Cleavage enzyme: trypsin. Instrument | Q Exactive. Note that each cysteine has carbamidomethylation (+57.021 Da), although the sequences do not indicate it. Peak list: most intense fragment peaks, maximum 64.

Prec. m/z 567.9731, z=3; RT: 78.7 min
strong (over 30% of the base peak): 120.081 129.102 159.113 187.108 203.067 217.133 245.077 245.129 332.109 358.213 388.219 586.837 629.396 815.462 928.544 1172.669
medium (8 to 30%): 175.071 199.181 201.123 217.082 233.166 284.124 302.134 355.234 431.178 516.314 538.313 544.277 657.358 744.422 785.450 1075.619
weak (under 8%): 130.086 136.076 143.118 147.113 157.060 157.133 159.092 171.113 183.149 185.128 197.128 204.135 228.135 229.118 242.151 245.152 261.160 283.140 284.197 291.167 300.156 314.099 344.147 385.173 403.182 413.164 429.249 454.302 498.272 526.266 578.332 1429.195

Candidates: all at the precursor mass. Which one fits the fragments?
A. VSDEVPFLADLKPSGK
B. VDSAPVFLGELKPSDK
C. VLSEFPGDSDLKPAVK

The answer is VSDEVPFLADLKPSGK, option A.

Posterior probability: 99%
Identified fragments: {"Imm-F": 120.081, "y1-H2O": 129.102, "y1-NH3": 130.086, "y1": 147.113, "internal LA-CO": 157.133, "a2": 159.113, "internal SD-CO": 175.071, "internal LA": 185.128, "b2": 187.108, "internal VP": 197.128, "internal EV-CO": 201.123, "internal SD": 203.067, "y2": 204.135, "internal DE-CO": 217.082, "internal PF-CO": 217.133, "internal EV": 229.118, "internal FL-CO": 233.166, "internal DE": 245.077, "internal PF": 245.129, "internal FL": 261.160, "b3-H2O": 284.124, "y3": 291.167, "internal LAD": 300.156, "b3": 302.134, "internal SDE-H2O": 314.099, "internal SDE": 332.109, "internal DEV": 344.147, "internal PFL": 358.213, "y4": 388.219, "a4": 403.182, "b4-H2O": 413.164, "internal PFLA": 429.249, "b4": 431.178, "y5": 516.314, "y10++": 538.313, "internal PFLAD": 544.277, "y11++": 586.837, "y6": 629.396, "internal PFLADL": 657.358, "y7": 744.422, "y8": 815.462, "y9": 928.544, "y10": 1075.619, "y11": 1172.669}